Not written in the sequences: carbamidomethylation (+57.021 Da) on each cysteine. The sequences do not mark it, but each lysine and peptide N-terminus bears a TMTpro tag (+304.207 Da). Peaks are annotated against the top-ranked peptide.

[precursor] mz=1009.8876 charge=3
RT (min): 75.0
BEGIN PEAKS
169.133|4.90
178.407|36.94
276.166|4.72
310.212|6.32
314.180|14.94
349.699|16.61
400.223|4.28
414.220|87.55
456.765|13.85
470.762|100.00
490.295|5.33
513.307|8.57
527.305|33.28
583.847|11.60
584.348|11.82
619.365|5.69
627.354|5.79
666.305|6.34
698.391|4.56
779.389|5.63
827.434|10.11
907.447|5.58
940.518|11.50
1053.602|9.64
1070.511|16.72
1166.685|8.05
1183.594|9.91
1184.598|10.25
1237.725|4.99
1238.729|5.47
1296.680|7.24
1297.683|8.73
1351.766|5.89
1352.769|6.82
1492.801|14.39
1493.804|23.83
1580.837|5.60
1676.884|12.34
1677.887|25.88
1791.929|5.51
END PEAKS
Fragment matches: 276.166: y2 | 666.305: y6 | 779.389: y7 | 907.447: y8 | 1070.511: y9 | 1183.594: y10 | 1296.680: y11 | 1492.801: y13 | 1676.884: y15 | 490.295: b2 | 627.354: b3 | 314.180: b3^2 | 698.391: b4 | 349.699: b4^2 | 827.434: b5 | 414.220: b5^2 | 940.518: b6 | 470.762: b6^2 | 1053.602: b7 | 527.305: b7^2 | 1166.685: b8 | 583.847: b8^2 | 1237.725: b9 | 619.365: b9^2 | 1351.766: b10 | 310.212: int. PVL | 584.348: b8^2+i | 1184.598: y10+i | 1238.729: b9+i | 1297.683: y11+i | 1352.769: b10+i | 1493.804: y13+i
Proposed peptides:
* ANHAELILANPSPVLIYQISSSETR (prob. 99%)
Error: +1.6 ppm
Intensity explained: 82%
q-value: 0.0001
Source protein: Squalene monooxygenase (SQLE, Q14534)
Location: 319-343
Taxon: Homo sapiens
Precursor neutral mass: 3026.641 Da
Order taken from the database: A1-N2, P11-S12, P13-V14, S20-E23, T24-R25

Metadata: Derived from Homo sapiens. The peptides result from digestion with trypsin. MS instrument: Orbitrap Fusion Lumos | fragmentation: HCD.